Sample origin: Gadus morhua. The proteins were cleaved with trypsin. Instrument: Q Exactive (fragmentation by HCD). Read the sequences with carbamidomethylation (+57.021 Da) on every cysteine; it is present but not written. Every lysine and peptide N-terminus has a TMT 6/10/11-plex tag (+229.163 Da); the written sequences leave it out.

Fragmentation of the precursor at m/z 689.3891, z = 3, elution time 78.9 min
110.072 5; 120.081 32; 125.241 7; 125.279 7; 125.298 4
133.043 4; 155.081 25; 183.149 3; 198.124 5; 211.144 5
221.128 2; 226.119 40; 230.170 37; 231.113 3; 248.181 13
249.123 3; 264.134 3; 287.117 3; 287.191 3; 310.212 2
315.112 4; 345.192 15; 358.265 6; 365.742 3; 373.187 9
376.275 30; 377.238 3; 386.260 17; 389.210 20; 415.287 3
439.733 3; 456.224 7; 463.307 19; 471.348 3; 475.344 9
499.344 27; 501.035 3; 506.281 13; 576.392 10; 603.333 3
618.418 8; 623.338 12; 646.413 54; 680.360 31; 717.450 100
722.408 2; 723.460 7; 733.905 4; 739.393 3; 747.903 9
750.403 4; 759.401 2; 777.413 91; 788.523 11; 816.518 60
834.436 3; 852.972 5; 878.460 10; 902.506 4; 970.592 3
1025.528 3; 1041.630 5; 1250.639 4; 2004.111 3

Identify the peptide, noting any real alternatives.
GVLFAVPGAFTPGCSK (0.99)

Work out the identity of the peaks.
{"376.275": "y1", "463.307": "y2", "623.338": "y3", "680.360": "y4", "777.413": "y5", "389.210": "y5 2+", "878.460": "y6", "439.733": "y6 2+", "1025.528": "y7", "1250.639": "y10", "287.191": "b1", "386.260": "b2", "499.344": "b3", "646.413": "b4", "717.450": "b5", "816.518": "b6", "970.592": "b8", "1041.630": "b9", "759.401": "y5-H2O", "358.265": "a2", "471.348": "a3", "618.418": "a4", "788.523": "a6", "155.081": "int. PG", "221.128": "int. FT-CO", "226.119": "int. PGA", "231.113": "int. FT-H2O", "249.123": "int. FT", "315.112": "int. PGC", "373.187": "int. PGAF", "120.081": "imm F", "133.043": "imm C(cam)", "230.170": "tag ion"}
Likely interfering peptide: FEPFSNEGKPLVVQFTVK, charge 4, m/z 689.15; its peaks: y2 475.344, b2 506.281, y3 576.392, b3 603.333, y4 723.460, b4 750.403